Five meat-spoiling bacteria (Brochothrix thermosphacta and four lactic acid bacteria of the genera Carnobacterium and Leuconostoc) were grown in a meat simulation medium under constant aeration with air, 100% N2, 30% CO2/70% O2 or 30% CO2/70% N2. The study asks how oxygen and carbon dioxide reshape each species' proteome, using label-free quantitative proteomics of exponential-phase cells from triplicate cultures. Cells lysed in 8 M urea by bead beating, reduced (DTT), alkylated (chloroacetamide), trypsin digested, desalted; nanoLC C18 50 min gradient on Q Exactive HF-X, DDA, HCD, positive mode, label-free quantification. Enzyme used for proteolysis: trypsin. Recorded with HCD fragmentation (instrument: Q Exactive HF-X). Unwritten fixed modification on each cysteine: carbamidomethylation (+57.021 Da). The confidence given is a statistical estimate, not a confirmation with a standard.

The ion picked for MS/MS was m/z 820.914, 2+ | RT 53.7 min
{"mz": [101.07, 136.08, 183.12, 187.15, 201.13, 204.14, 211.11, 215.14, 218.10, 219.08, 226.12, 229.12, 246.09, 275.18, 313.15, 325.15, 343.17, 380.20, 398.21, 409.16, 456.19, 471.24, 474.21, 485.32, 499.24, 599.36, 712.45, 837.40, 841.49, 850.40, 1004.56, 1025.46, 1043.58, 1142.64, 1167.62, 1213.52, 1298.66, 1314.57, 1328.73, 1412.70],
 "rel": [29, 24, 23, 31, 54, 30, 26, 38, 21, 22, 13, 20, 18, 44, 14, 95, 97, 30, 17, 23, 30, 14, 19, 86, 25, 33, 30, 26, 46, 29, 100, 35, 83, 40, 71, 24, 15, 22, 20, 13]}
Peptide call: EVNMYYELNPIAGK
P(correct): 99%
Formula: C74H113N17O23S | Monoisotopic mass: 1639.7916 Da | Explained intensity: 63% | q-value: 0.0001 | Neutral mass: 1639.813 Da | Order not shown by the fragments: E1-V2, P10-I11, G13-K14
Fragment annotation: 204.14 = y2 +GK, 275.18 = y3 +A, 485.32 = y5 +PI, 599.36 = y6 +N, 712.45 = y7 +L, 841.49 = y8 +E, 1004.56 = y9 +Y, 1167.62 = y10 +Y, 1298.66 = y11 +M, 1412.70 = y12 +N, 229.12 = b2 +EV, 343.17 = b3 +N, 474.21 = b4 +M, 211.11 = b2-H2O, 325.15 = b3-H2O, 456.19 = b4-H2O, 201.13 = a2, 218.10 = internal NM-CO, 246.09 = internal NM, 409.16 = internal NMY, 136.08 = imm Y
Probable second peptide in the scan: SPQWVGGGVVFGPTPR [z=2] - 313.15 = b3, 499.24 = b4, 1043.58 = y11, 1142.64 = y12, 1328.73 = y13